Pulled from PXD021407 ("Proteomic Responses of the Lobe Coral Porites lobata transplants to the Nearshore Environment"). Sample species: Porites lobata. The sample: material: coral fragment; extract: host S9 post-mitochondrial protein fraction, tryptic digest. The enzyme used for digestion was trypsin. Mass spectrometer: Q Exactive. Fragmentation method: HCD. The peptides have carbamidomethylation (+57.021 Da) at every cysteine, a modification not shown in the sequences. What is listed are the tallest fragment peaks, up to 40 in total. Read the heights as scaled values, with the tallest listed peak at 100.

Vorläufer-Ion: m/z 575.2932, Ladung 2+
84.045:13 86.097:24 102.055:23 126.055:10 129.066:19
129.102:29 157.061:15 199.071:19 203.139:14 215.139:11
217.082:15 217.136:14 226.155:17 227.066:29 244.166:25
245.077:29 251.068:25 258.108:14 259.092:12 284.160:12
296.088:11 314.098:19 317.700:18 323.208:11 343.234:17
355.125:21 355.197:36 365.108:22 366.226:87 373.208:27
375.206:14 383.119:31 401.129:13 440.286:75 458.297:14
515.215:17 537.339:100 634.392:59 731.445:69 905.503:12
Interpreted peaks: 343.23 -> y3, 440.29 -> y4, 537.34 -> y5, 634.39 -> y6, 317.70 -> y6(2+), 731.45 -> y7, 366.23 -> y7(2+), 905.50 -> y9, 245.08 -> b2, 227.07 -> b2-18, 314.10 -> b3-18, 401.13 -> b4-18, 102.06 -> a1, 217.08 -> a2, 226.16 -> internal PK, 323.21 -> internal PPK, 84.05 -> Imm-E-18
Matches:
- EDSSPPPPPKV 0.99
PTMs: none; Molecular formula: C51H80N12O18; Calculated monoisotopic mass: 1148.5714 Da; Error: +0.4 ppm; Matched intensity: 58%; Cleavages seen: 6 of 10; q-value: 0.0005; From protein: Failed axon connections protein (PLOB_00025530, A0ABN8NQE3); Residues: 66-76